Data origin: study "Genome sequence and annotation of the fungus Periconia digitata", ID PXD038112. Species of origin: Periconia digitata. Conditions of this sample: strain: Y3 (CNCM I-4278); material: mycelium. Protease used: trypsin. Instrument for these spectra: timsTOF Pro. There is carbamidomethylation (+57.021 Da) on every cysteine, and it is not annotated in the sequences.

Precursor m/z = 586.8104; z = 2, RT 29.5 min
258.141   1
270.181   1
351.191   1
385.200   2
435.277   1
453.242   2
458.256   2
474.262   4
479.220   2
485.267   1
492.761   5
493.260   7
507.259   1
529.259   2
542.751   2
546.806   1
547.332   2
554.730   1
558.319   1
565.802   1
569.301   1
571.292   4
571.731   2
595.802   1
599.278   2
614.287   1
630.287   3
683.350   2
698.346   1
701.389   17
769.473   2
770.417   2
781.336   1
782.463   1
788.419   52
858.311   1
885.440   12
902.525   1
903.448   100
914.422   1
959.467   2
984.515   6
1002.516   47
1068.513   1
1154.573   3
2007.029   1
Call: GLVDSLNEAVR
Estimated confidence: confident, 99%
Other candidates: nothing close
PTMs: none; Calculated mass: 1171.6197 Da; Mass error: -11.5 ppm; Intensity explained: 80%; Cleavages seen: 5 of 10; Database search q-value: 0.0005; Source protein: Large ribosomal subunit protein bL28m (PDIGIT_LOCUS1213, A0A9W4XDT3); Location: 255-265; Taxon: Periconia digitata; Measured neutral mass: 1171.606 Da
Interpreted peaks: b3 at 270.181, y4 at 474.262, y9-H2O 2+ at 492.761, y6 at 701.389, y7-H2O at 770.417, y7 at 788.419, y8-H2O at 885.440, y8 at 903.448, y9-H2O at 984.515, y9 at 1002.516